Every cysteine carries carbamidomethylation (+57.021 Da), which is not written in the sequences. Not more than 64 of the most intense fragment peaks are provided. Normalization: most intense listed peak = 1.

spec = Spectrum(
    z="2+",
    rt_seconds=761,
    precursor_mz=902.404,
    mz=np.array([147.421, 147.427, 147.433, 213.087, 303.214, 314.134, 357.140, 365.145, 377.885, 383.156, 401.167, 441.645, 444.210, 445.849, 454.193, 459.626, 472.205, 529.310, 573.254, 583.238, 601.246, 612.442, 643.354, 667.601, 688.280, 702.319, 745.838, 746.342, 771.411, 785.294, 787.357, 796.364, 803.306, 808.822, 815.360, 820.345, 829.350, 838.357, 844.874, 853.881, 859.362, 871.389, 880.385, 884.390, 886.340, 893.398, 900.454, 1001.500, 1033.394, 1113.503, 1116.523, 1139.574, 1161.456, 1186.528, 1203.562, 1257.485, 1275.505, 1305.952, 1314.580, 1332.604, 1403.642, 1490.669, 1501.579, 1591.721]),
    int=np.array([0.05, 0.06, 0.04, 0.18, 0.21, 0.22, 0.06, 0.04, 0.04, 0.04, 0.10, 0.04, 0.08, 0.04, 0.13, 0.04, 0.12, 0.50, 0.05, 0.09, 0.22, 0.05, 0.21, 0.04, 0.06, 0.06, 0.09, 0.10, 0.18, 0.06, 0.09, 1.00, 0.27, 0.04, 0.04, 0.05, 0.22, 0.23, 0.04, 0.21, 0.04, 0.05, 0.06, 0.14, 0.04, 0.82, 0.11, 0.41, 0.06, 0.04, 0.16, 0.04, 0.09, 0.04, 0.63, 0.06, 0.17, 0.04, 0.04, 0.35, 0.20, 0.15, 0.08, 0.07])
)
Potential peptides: {"PDTSAESDTEQNPERK": "confident, 99%"}
Modified residues: none
Formula: C71H114N22O33
Monoisotopic mass: 1802.7919 Da
Intensity explained: 85%
Cleavages seen: 14 of 15
Neutral mass: 1802.793 Da
Residues whose order the peaks leave open: P13-E14
Peak annotations:
213.087,b2
303.214,y2
314.134,b3
383.156,b4-H2O
401.167,b4
444.210,a5
454.193,b5-H2O
472.205,b5
529.310,y4
573.254,a6
583.238,b6-H2O
601.246,b6
643.354,y5
688.280,b7
702.319,y12++
745.838,y13++
746.342,y13++ isotope
771.411,y6
785.294,b8-H2O
787.357,y14-H2O++
796.364,y14++
803.306,b8
820.345,b15-H2O++
829.350,b15++
844.874,y15-H2O++
853.881,y15++
886.340,b9-H2O
893.398,prec-H2O++
900.454,y7
1001.500,y8
1033.394,b10
1116.523,y9
1161.456,b11
1186.528,y10-NH3
1203.562,y10
1257.485,b12-H2O
1275.505,b12
1332.604,y11
1403.642,y12
1490.669,y13
1591.721,y14

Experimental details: Experimental condition: run type: standard. Method used for fragmentation: HCD. These are synthetic peptides, not a digest.